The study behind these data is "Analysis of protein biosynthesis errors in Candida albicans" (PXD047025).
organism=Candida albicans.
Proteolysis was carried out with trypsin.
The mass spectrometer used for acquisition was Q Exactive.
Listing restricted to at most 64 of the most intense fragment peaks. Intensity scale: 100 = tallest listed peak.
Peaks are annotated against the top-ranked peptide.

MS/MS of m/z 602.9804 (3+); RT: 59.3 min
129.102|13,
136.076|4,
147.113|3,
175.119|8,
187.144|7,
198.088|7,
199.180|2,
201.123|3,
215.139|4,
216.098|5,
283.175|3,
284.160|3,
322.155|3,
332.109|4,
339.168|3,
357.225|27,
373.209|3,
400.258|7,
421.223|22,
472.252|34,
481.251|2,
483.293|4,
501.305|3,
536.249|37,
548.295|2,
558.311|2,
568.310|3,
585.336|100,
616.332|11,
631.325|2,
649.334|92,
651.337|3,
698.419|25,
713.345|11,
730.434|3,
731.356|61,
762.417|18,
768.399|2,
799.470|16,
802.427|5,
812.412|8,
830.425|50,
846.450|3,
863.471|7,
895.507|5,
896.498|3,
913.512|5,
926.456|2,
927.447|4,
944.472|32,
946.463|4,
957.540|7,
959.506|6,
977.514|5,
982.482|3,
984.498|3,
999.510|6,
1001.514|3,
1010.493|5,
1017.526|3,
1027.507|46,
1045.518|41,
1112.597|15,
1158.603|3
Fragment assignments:
175.119 y1
322.155 y2
421.223 y3
536.249 y4
649.334 y5
762.417 y6
863.471 y7
977.514 y8
400.258 b4
501.305 b5
616.332 b6
731.356 b7
830.425 b8
944.472 b9
1045.518 b10
1158.603 b11
357.225 y3-64
472.252 y4-64
585.336 y5-64
631.325 y5-18
698.419 y6-64
799.470 y7-64
846.450 y7-17
913.512 y8-64
959.506 y8-18
483.293 b5-18
713.345 b7-18
812.412 b8-18
926.456 b9-18
927.447 b9-17
1027.507 b10-18
802.427 a8
1017.526 a10
187.144 internal TI-28
198.088 internal NT-18
215.139 internal TI
216.098 internal NT
332.109 internal TDD
373.209 internal GTIT
Putative IDs:
#1 KGTITDDVNTILDVM(+15.99)R	0.99
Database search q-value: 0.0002 | Protein match: Mitochondrial 54S ribosomal protein MRPL1 (CAALFM_C500030WA, A0A1D8PMT8) | Measured neutral mass: 1805.919 Da